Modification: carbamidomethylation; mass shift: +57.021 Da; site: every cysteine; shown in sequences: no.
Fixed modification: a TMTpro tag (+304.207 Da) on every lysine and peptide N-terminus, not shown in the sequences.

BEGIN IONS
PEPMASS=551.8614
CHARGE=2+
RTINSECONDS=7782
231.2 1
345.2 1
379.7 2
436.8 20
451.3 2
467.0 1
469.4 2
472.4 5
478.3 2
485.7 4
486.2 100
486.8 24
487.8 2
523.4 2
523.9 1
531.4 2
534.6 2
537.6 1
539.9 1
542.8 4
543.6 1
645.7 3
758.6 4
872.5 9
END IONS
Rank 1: LININVL (confidence 75%)
Observed mass: 1101.708 Da
Assignments:
y2 231.2
y3 345.2
b2 531.4
p-H2O(2+) 542.8
b4 758.6
b5 872.5

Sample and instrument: Source organism: Mus musculus. Experimental condition: material: retina; mixed conditions: nine mouse strains at 4, 12 and 18 months, both sexes, plus pooled carrier channel. Digested with trypsin. Mass spectrometer: Orbitrap Eclipse. Fragmentation method: CID. Expect fragment mass errors of up to 0.5 m/z.